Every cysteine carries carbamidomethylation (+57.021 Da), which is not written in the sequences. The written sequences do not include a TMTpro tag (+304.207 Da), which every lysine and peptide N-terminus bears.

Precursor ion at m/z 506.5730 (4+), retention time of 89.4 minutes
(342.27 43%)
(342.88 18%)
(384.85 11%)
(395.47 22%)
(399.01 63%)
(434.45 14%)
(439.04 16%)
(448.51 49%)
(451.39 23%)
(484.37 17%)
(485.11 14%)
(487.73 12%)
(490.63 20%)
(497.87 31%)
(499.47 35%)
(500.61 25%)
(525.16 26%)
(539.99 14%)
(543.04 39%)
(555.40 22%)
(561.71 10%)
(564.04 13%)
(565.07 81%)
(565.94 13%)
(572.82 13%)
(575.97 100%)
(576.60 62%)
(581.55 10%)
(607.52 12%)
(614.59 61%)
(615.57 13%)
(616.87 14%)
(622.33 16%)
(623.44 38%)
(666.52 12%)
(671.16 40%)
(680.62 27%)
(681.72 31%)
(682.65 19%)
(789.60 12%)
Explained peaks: y1 +K = 451.39; y3^2 +NK = 499.47; y4^2 +M = 565.07; y5^2 +V = 614.59; y6^2 +L = 671.16; b2 +LH = 555.40; b3^2 +Q = 342.27; b4^2 +L = 399.01; b5^2 +V = 448.51
Suggested sequence: LHQLVMNKK
Confidence: confident, 98%
Modifications: only the fixed ones
Elemental formula: C73[13C]21H162N18[15N]6O21S
Monoisotopic mass: 2022.2594 Da
Taxon: Homo sapiens

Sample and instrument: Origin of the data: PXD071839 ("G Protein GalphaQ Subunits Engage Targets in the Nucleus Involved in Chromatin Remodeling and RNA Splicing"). Sample species: Homo sapiens. The sample: strain: HEK293A; material: cells; extract: streptavidin pulldown of biotinylated proteins; multiplexed conditions: Galphaq(Q209L)-TurboID, Galphaq(wild type)-TurboID, TurboID-CaaX control. For digestion, trypsin was used. Instrument used: Orbitrap Fusion. Fragmentation used: CID. The fragment scans are low resolution (about ±0.5 m/z).